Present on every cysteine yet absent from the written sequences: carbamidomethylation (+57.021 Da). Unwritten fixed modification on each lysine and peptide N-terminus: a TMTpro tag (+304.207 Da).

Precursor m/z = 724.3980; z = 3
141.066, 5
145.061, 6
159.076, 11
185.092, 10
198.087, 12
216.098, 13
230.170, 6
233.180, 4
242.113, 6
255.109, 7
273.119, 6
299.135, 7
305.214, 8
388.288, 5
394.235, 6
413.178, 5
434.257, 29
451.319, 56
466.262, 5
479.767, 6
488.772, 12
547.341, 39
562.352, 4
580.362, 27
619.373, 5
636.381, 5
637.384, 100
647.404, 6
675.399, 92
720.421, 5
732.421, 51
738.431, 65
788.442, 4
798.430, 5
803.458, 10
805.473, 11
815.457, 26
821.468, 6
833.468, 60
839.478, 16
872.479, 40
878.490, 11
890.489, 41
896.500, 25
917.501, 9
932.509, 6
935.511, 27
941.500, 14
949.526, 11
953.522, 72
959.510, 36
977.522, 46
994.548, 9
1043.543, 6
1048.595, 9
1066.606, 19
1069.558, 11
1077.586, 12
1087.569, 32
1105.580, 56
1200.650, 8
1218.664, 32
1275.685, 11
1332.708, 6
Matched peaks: 141.066 internal-GT-H2O, 145.061 internal-GS, 159.076 internal-GT, 198.087 internal-SQ-H2O, 216.098 internal-SQ, 255.109 internal-GSQ-H2O, 273.119 internal-GSQ, 305.214 intact tag, 434.257 b1, 451.319 y1, 547.341 b2, 562.352 y2-H2O, 580.362 y2, 619.373 y3-H2O, 637.384 y3, 647.404 a3, 675.399 b3, 720.421 y4-H2O, 732.421 b4, 738.431 y4, 805.473 a5, 815.457 b5-H2O, 821.468 y5-H2O, 833.468 b5, 839.478 y5, 872.479 b6-H2O, 878.490 y6-H2O, 890.489 b6, 896.500 y6, 935.511 y7-H2O, 949.526 a7, 953.522 y7, 959.510 b7-H2O, 977.522 b7, 1048.595 y8-H2O, 1066.606 y8, 1077.586 a8, 1087.569 b8-H2O, 1105.580 b8, 1200.650 b9-H2O, 1218.664 b9, 1275.685 b10, 1332.708 b11
Sequences that fit:
#1 ELQGTGSQLGGTTGEK (prob. 99%)
Modified residues: only the fixed ones
Calculated mass: 2170.1727 Da
Precursor error: -0.2 ppm
Matched intensity: 89%
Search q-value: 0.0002
Protein: Translation initiation factor eIF2B subunit delta (Eif2b4, Q63186)
Measured neutral mass: 2170.172 Da
Order not shown by the fragments: none

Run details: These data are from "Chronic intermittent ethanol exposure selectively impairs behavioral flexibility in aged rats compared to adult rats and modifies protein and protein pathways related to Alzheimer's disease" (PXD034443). The analysed material came from Rattus norvegicus. Sample details: material: hippocampus; time: aged (70 weeks old at start); tmt mix: ethanol gavage and water gavage rats; fraction: 21. Proteins were subjected to digestion with trypsin. The spectra were recorded on Q Exactive HF.